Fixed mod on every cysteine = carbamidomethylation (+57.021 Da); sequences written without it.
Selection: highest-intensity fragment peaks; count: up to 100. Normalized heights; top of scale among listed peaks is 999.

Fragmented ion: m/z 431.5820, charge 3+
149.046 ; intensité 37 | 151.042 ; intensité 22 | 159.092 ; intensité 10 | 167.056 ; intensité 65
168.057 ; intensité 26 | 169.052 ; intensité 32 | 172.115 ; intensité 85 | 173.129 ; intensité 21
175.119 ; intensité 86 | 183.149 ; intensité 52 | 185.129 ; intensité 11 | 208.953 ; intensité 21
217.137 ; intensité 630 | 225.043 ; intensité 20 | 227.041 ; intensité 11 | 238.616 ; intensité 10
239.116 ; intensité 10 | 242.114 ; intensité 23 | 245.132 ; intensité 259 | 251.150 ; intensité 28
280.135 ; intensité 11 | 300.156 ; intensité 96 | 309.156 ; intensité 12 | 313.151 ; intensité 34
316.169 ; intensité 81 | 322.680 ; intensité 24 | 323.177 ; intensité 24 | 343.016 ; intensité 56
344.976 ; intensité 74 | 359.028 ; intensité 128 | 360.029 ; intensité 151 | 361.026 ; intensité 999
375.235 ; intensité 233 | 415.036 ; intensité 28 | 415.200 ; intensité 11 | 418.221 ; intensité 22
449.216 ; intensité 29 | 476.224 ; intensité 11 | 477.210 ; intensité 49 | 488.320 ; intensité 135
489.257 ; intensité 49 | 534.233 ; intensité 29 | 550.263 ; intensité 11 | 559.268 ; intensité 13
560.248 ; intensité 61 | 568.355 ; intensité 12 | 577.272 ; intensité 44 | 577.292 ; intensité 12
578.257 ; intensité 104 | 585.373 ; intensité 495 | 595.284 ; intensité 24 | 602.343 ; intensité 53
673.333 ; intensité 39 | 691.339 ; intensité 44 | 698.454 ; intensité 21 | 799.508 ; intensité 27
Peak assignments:
175.12,y_1
375.24,y_3
488.32,y_4
585.37,y_5
698.45,y_6
799.51,y_7
595.28,b_5
476.22,b_4-18
477.21,b_4-17
238.62,b_4-18^2
577.27,b_5-18
578.26,b_5-17
691.34,b_6-17
Sequence: QDLHTLPISLR
Est. probability: 99%
Alternative assignments: -
Elemental formula: C57H97N17O17
Theoretical neutral mass: 1291.7248 Da
Precursor error: -0.5 ppm
Share of listed intensity explained: 27%
Bond coverage: 6 of 10
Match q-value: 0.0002
Precursor neutral mass: 1291.724 Da
Order not fixed by the main ion series: Q1-H4, S9-L10

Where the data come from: Species listed for the study: Spodoptera frugiperda and Trichoplusia ni. Sample details: strain: High Five; material: cells; extract: tryptic peptides, high pH reversed-phase prefractionated; method: MaxQuant Andromeda peak list, HCD FTMS. Digestion of the proteins employed trypsin. Fragments with a clear isotope pattern were recalculated as singly charged ions.